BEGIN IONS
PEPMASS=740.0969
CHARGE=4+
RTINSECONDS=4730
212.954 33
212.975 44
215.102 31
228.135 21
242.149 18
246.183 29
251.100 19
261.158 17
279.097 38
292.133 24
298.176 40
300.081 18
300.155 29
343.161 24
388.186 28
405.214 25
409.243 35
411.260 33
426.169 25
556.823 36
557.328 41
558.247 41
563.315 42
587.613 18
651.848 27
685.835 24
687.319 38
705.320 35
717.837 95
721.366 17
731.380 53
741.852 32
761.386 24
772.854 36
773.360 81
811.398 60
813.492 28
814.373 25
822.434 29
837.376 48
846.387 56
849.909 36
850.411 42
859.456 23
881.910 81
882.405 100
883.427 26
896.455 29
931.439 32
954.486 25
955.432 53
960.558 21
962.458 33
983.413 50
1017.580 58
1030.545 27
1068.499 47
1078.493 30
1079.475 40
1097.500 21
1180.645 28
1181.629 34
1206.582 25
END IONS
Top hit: DVQNTFYDIVAEQGAM[+15.9949]EHAQAVDYVK, 0.99
Mods: oxidation on M16; Precursor error: +1.2 ppm; Intensity explained: 44%; Protein: NADPH--cytochrome P450 reductase (POR, Q3SYT8); Position in protein: 639-664; Taxon: Bos taurus
Assignments:
* 882.41 = y16++ 13C
* 717.84 = y13++
* 881.91 = y16++
* 773.36 = y14-NH3++
* 846.39 = y15++
* 983.41 = b8+
* 837.38 = y15-H2O++
* 850.41 = y16-CH4SO++ 13C
* 558.25 = b5+
* 1079.48 = b9-NH3+
* 849.91 = y16-CH4SO++
* 772.85 = y14-H2O++
* 705.32 = b6+
* 409.24 = y3+
* 931.44 = y17++
* 215.10 = b2+
* 1078.49 = b9-H2O+
* 822.43 = y7+
* 246.18 = y2+
* 426.17 = internal FYD
* 343.16 = b3+
* 685.84 = y13-CH4SO++
Likely also present: LGEYGFQNALIVR (2+, m/z 740.40): b3+ 300.16, y7+ 813.49, y8+ 960.56, y9+ 1017.58, y10+ 1180.65

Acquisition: Sample: Bos taurus. The sample: strain: German Holstein; material: kidney cortex and medulla; medium: total mixed ration, 15% crude protein. The proteins had been digested by trypsin. Acquisition instrument: Q Exactive HF.